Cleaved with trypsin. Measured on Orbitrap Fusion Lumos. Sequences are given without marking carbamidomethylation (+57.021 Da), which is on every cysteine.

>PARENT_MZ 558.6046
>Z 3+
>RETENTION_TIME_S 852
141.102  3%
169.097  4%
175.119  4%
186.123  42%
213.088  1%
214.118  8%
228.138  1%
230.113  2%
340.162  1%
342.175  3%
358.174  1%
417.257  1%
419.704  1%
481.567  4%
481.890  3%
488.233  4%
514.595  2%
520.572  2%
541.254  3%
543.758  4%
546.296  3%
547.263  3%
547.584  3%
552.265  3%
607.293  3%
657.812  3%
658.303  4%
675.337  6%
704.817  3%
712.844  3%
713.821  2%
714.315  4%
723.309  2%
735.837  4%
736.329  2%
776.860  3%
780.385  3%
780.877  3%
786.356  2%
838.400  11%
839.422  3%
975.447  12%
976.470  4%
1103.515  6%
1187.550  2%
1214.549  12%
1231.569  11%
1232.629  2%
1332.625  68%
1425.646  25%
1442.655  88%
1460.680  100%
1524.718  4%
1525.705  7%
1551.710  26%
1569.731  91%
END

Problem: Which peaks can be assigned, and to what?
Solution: y1 +R = 175.119, y3 +NK = 417.257, y4 +E = 546.296, y5 +E = 675.337, y6 +Y = 838.400, y6++ = 419.704, y7 +H = 975.447, y7++ = 488.233, y8 +Q = 1103.515, y8++ = 552.265, y9 +Q = 1231.569, y10 +T = 1332.625, y11 +Q = 1460.680, y12++ +V = 780.385, b2 +NV = 214.118, b3 +Q = 342.175, y5-NH3 = 658.303, y9-NH3 = 1214.549, y9-H2O++ = 607.293, y10-H2O++ = 657.812, y11-H2O = 1442.655, a2 = 186.123, int(QT) = 230.113

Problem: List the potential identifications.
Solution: NVQTQQHYEENKR (prob. 0.99)